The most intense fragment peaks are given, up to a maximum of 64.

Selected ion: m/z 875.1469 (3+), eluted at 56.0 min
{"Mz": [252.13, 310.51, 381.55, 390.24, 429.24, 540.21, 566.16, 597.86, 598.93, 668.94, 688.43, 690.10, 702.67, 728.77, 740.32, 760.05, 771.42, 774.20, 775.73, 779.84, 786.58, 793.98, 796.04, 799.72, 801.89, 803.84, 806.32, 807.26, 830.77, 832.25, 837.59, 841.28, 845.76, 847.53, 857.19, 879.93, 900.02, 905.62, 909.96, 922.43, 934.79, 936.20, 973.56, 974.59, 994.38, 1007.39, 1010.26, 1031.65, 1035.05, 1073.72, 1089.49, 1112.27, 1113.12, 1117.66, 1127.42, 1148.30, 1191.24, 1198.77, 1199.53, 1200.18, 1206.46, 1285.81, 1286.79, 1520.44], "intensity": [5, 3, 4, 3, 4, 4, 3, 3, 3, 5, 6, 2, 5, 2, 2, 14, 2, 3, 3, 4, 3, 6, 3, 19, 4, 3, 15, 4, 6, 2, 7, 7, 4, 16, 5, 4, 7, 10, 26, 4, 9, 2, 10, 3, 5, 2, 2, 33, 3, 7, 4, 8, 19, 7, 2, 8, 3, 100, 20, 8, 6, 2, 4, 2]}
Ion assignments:
y9	905.62
y14^2	740.32
y20^2	1031.65
y21^2	1113.12
y23^2	1198.77
y23^3	799.72
b11-17	1127.42
y15-18^2 or y22-18^3	760.05
y8 or b7	806.32
y18^2 or b17^2	909.96
Best match: LITAYDQ(deam)PALGAVYKLVSIADESGK
P(correct): 50%
Competing matches: LITAYDQPALGAVYKLVSIADESGK selected as M+1 (confidence 25%)

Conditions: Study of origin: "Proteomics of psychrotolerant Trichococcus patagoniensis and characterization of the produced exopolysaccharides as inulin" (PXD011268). The specimen is from Trichococcus patagoniensis. enzyme=trypsin. Mass spectrometer: LTQ Orbitrap. Fragmentation method: CID. Low-resolution MS/MS; allow 0.5 m/z on fragment masses.